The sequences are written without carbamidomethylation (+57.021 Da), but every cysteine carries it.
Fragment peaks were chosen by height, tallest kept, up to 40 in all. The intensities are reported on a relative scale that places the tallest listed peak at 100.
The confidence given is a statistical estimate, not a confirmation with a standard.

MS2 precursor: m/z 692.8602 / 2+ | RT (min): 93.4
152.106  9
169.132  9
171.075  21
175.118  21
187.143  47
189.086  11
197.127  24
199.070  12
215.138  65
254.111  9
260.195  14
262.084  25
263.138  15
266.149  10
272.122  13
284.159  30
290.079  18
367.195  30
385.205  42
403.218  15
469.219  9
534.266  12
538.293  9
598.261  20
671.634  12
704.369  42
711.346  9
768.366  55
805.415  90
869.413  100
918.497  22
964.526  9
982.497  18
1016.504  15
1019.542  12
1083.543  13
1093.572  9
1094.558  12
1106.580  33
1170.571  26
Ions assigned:
mz,ion
175.118,y1 +R
469.219,y3 +M(+15.99)F
598.261,y4 +E
711.346,y5 +I
768.366,y6 +G
869.413,y7 +T
982.497,y8 +I
1083.543,y9 +T
1170.571,y10 +S
215.138,b2 +LT
403.218,b4 +ST
534.266,y4-CH4SO
704.369,y6-CH4SO
805.415,y7-CH4SO
918.497,y8-CH4SO
1019.542,y9-CH4SO
1106.580,y10-CH4SO
197.127,b2-H2O
284.159,b3-H2O
385.205,b4-H2O
187.143,a2
171.075,int(TS-H2O)
189.086,int(TS)
Candidate peptides:
1) LTSTITGIEM(+15.99)FR: 0.99
Formula: C60H101N15O20S
Explained intensity: 76%
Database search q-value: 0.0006
Measured neutral mass: 1383.706 Da
Order taken from the database: L1-T2, M10-F11

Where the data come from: Peptides were generated by digestion with trypsin. MS used: Q Exactive.